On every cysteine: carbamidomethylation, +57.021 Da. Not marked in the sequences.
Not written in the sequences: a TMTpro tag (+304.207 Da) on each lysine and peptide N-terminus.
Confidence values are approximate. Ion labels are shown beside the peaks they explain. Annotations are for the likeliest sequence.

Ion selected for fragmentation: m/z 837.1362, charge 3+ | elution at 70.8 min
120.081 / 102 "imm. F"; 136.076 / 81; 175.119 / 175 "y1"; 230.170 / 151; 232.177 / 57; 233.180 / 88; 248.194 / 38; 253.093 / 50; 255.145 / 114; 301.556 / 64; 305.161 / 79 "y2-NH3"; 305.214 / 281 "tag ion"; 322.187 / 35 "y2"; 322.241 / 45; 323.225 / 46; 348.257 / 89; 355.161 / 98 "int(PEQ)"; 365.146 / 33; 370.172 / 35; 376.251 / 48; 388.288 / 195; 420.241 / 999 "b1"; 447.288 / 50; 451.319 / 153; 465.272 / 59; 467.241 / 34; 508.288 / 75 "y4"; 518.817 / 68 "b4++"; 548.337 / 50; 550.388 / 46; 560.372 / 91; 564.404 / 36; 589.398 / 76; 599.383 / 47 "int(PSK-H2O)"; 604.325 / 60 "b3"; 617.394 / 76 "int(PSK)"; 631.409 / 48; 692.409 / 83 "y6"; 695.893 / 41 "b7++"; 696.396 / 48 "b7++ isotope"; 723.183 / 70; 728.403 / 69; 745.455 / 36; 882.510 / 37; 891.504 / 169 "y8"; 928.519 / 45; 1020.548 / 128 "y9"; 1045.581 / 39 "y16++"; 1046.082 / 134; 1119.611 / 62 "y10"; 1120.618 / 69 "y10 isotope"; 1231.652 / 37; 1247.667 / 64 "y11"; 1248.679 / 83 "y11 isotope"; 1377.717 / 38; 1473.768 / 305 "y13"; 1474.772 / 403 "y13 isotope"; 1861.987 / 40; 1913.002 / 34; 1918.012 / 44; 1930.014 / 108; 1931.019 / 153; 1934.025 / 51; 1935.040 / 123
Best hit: DPSKPEQVEAQALSVFR
Estimated confidence: 0.99
Alternative assignments: none in contention
Modifications: only the fixed ones | Precursor mass error: +1.4 ppm | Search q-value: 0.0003

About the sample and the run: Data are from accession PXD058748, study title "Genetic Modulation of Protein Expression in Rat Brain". The sample derives from Rattus norvegicus. The sample: material: whole brain. Enzyme: trypsin. MS instrument: Orbitrap Fusion | fragmentation: HCD.